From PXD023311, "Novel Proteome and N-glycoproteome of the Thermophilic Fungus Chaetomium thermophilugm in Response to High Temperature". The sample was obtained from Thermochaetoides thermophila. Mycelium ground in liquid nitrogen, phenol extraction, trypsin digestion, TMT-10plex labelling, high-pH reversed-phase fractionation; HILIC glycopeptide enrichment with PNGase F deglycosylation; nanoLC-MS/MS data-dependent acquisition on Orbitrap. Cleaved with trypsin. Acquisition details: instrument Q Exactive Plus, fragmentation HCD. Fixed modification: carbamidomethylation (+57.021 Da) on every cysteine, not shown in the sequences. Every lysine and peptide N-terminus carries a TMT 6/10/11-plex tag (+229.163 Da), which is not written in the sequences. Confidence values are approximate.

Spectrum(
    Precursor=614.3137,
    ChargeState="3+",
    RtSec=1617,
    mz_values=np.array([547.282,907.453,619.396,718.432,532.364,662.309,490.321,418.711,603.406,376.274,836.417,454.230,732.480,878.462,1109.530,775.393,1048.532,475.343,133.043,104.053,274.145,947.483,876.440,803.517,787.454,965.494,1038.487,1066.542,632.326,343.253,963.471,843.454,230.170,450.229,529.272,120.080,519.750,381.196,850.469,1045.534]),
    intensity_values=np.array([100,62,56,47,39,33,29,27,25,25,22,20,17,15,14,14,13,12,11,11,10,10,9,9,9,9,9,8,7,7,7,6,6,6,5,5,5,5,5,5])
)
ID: LFIDCSTIDPTSSR
Assignment confidence: 99%
Theoretical neutral mass: 1839.9240 Da; Explained intensity: 51%; Backbone bonds with an ion: 10 of 13; From protein: 3-hydroxyisobutyrate dehydrogenase (CTHT_0036890, G0S7M8); Residues: 127-140; Organism: Chaetomium thermophilum; Residues the ladder does not order: T11-R14
Fragment matches: 547.282 y5; 718.432 b4; 662.309 y6; 490.321 b2; 603.406 b3; 878.462 b5; 775.393 y7; 1048.532 b7-H2O; 133.043 C(cam) immonium; 274.145 y5 2+; 947.483 b6-H2O; 876.440 y8; 965.494 b6; 1066.542 b7; 343.253 b1; 963.471 y9; 230.170 tag ion; 450.229 y4; 529.272 y5-H2O; 120.080 F immonium; 850.469 a5
Further peaks fit a co-eluting peptide: M[Oxidation]GPTFGAMALSGVK (3+), giving 376.274 y1; 475.343 y2; 532.364 y3; 619.396 y4; 632.326 b4; 732.480 y5; 803.517 y6; 836.417 b6; 907.453 b7; 1038.487 b8; 1109.530 b9